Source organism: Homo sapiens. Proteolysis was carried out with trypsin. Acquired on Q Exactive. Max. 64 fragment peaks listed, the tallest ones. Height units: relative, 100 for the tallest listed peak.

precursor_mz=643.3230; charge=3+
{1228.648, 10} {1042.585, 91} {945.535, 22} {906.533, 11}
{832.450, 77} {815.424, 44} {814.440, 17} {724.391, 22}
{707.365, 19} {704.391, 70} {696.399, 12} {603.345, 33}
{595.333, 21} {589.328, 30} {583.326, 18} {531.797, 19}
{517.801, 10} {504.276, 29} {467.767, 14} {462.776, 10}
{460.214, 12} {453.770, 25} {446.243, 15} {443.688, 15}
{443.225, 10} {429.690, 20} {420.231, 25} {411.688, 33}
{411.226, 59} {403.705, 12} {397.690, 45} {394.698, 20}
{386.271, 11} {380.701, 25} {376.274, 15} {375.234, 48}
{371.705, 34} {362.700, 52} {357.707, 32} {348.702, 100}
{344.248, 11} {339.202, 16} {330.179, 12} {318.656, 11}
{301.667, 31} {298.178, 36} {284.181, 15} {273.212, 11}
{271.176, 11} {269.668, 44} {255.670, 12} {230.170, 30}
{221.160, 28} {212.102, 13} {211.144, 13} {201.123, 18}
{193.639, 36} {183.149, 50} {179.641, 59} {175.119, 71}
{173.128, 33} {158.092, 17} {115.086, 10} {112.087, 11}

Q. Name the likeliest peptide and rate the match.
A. [TMT6plex]-RM[Oxidation]S[Phospho]GEPIQTVESIR
Match probability: 99%
Next best: none close

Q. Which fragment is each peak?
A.
112.09  Imm-R-17
158.09  y1-17
175.12  y1
193.64  b1^2
230.17  tag ion
271.18  y2-17
301.67  b3-98^2
330.18  b4-98^2
339.20  int(PIQ)
375.23  y3
386.27  b1
394.70  b5-98^2
443.23  b6-98^2
443.69  b5^2
504.28  y4
603.35  y5
704.39  y6
814.44  y7-18
815.42  y7-17
832.45  y7
945.54  y8
1042.59  y9
1228.65  y11

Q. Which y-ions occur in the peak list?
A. y1, y3, y4, y5, y6, y7, y8, y9 and y11.

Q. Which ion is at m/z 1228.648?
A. The peak at m/z 1228.648 comes from y11, that is, the last 11 residues (GEPIQTVESIR), charge 1+.

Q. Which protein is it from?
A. Regulation of nuclear pre-mRNA domain-containing protein 2 (RPRD2, Q5VT52), residues 1097 to 1110.